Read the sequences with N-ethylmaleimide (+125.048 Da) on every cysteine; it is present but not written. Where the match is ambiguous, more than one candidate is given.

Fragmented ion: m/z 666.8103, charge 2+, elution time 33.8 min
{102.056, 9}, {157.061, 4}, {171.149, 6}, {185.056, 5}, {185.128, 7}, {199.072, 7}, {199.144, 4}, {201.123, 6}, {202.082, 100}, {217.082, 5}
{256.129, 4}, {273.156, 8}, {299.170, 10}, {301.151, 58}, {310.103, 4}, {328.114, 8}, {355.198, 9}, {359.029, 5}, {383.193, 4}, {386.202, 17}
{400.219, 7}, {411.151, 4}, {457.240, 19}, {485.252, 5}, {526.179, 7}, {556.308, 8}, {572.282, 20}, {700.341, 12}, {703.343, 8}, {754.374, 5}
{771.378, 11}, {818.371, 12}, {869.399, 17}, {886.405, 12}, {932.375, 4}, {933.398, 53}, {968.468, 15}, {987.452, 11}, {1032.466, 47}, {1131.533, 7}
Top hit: SNVVDDM[+15.9949]VASNR[+10.0083] (confidence 99%)
Formula: C45[13C]6H87N13[15N]4O22S
Mass error: +3.4 ppm
Explained intensity: 74%
Backbone bonds with an ion: 10 of 11
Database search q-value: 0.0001
Neutral mass: 1331.606 Da
Peaks accounted for: 185.128 y1 | 299.170 y2 | 386.202 y3 | 457.240 y4 | 556.308 y5 | 703.343 y6 | 818.371 y7 | 933.398 y8 | 1032.466 y9 | 1131.533 y10 | 202.082 b2 | 301.151 b3 | 400.219 b4 | 754.374 y7-CH4SO | 869.399 y8-CH4SO | 968.468 y9-CH4SO | 185.056 b2-NH3 | 383.193 b4-NH3 | 273.156 a3 | 171.149 internal VV-CO | 199.144 internal VV

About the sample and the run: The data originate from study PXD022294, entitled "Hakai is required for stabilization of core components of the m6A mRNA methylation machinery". Sample from Drosophila melanogaster. Conditions of this sample: strain: S2R+; material: cells; silac mix: Hakai knockdown (heavy) vs lacZ control knockdown (light), forward. The proteins underwent trypsin digestion. Fragment spectra were generated by HCD and measured on Q Exactive Plus.